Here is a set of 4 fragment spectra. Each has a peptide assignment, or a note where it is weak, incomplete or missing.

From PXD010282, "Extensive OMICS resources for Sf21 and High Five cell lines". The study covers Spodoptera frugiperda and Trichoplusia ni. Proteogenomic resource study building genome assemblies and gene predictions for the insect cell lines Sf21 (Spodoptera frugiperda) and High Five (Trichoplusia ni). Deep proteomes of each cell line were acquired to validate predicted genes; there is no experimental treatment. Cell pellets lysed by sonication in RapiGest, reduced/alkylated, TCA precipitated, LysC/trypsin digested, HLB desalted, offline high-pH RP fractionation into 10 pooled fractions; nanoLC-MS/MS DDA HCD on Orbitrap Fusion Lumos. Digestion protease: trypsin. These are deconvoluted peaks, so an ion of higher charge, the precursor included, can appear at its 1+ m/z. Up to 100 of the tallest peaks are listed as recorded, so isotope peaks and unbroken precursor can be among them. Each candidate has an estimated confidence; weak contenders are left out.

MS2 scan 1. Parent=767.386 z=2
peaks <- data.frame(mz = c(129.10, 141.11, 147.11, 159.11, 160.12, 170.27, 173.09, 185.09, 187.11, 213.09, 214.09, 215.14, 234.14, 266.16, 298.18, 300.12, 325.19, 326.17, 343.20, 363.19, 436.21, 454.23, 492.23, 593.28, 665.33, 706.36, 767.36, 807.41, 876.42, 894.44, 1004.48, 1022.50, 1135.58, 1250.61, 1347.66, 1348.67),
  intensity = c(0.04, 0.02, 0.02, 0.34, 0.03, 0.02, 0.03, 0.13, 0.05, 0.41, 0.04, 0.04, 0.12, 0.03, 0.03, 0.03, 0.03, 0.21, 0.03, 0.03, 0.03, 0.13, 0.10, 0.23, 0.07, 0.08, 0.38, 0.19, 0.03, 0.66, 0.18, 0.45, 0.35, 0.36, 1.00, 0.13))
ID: SVPDLQSTITEESK
Chance of being right: 0.99
Other contenders: n/a
Peak assignments:
y1-H2O 129.10
y1 147.11
a2 159.11
a2 iso1 160.12
PD-CO internal 185.09
b2 187.11
PD internal 213.09
PD internal iso1 214.09
TI internal 215.14
y2 234.14
PDL internal 326.17
y3 363.19
PDLQ internal 454.23
y4 492.23
y5 593.28
y12-H2O++ 665.33
y6 706.36
y7 807.41
y8-H2O 876.42
y8 894.44
y9 1022.50
y10 1135.58
y11 1250.61
y12 1347.66
y12 iso1 1348.67

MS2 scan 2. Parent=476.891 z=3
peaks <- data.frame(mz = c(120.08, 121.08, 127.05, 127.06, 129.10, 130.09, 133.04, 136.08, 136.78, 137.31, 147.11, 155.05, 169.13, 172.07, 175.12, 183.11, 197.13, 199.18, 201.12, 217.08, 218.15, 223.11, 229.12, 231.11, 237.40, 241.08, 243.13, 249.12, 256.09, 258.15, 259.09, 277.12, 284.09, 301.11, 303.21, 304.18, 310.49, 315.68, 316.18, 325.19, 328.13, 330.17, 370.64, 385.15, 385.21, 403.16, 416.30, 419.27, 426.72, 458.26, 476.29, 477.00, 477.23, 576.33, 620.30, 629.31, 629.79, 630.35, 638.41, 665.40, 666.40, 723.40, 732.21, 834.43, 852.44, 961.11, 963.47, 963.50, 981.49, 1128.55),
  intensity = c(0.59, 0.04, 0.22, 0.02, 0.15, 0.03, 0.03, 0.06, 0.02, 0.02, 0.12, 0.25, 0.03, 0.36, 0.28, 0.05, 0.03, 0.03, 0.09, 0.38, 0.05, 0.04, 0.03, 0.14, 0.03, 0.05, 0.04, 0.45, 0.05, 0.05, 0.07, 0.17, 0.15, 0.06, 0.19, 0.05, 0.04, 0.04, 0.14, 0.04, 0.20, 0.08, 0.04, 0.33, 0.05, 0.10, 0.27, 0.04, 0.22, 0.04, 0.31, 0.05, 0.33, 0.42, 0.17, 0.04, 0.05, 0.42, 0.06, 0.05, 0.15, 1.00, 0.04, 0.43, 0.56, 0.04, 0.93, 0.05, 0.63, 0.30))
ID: GNEFEEFC[+57.0215]LKR
Chance of being right: 0.99
Other contenders: n/a
Peak assignments:
imm(F) 120.08
imm(F) iso1 121.08
imm(C(cam)) 133.04
b2-NH3 155.05
b2 172.07
y1 175.12
EE-H2O internal 241.08
EF-CO internal 249.12
EE internal 259.09
EF internal 277.12
b3-NH3 284.09
b3 301.11
y2 303.21
y3 416.30
y6++ 426.72
y4 576.33
y9-H2O++ 620.30
y9++ 629.31
y5 723.40
y6-H2O 834.43
y6 852.44
y7-H2O 963.47
y7 981.49
y8 1128.55

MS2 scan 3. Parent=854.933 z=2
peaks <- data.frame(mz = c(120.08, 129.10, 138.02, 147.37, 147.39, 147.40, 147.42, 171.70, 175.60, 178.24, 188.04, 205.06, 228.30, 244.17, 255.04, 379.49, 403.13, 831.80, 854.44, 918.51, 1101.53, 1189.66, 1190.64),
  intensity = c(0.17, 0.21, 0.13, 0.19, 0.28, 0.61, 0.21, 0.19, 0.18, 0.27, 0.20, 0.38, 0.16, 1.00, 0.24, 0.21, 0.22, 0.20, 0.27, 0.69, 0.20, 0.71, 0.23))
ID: GM[+15.9949]ESVGTIGYQVNIPK
Chance of being right: 0.90
Other contenders: n/a
Peak assignments:
y1-H2O 129.10
b2 205.06
y2 244.17
b4-H2O 403.13
y8 918.51
y11 1189.66

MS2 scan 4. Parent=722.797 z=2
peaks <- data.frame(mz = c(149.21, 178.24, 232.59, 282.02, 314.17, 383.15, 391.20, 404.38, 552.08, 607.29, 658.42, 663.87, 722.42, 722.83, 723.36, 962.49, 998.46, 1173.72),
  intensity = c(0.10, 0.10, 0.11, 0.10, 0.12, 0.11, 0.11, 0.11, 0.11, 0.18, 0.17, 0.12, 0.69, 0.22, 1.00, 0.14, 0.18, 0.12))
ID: MNHYEYPEM[+15.9949]SK
Chance of being right: 0.60
Other contenders: something else (0.40)
Peak assignments:
b3 383.15
y5 607.29